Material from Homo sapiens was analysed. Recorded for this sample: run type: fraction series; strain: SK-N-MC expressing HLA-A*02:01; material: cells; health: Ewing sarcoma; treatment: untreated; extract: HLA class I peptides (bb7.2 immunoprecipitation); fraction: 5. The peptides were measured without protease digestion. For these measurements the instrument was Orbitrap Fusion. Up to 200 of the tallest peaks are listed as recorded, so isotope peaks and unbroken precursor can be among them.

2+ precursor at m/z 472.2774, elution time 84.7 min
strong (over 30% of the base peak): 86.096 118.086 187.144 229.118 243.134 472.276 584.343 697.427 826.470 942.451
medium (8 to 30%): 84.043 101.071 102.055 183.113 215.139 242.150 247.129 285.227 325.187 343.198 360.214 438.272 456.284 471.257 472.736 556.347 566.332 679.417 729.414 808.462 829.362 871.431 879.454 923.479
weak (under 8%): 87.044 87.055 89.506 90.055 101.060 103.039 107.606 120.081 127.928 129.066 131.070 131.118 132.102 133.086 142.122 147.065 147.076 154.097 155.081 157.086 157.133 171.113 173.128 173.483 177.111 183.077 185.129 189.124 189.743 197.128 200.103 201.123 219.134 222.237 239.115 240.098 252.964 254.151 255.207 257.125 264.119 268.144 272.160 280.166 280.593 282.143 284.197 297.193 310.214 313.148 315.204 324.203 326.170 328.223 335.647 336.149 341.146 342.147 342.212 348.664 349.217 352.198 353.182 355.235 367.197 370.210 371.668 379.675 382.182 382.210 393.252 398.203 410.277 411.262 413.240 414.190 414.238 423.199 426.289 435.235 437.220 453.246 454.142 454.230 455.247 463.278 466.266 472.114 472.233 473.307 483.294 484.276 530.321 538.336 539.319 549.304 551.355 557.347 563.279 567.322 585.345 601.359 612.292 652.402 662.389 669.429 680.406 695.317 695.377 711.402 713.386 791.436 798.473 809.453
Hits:
#1 TLQAGILEV (prob. 0.99)
Mods: none | Formula: C42H74N10O14 | Matched intensity: 62% | Backbone bonds with an ion: 6 of 8 | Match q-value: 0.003 | Observed mass: 942.540 Da | Stretches of unproven order: T1-L2, G5-I6
Matched peaks: b8 826.47; immonium L/I 86.10; y1 118.09; b6 584.34; y2-H2O 229.12; b7 697.43; parent++ 472.28; a2 187.14; internal LE 243.13; immonium E 102.06; y3 360.21; b2 215.14; b3-H2O 325.19; b3 343.20; y2 247.13; immonium Q 101.07; b6-H2O 566.33; b7-H2O 679.42; a6 556.35; internal LQ 242.15; b8-H2O 808.46; y7 729.41; b5-H2O 453.25; b8-NH3 809.45; internal QA 200.10; b4 414.24; internal LQAG 370.21; b7-NH3 680.41; internal QAG 257.13; internal AGIL 355.24; y6 601.36; b6-NH3 567.32; a8 798.47; internal GI 171.11; a7 669.43; b5-NH3 454.23; b3-NH3 326.17; internal GIL 284.20; b2-H2O 197.13; internal AG 129.07; y7-H2O 711.40; a3 315.20; parent-H2O++ 463.28; internal GILE 413.24; y5 530.32; b6 13C 585.35; a6 13C 557.35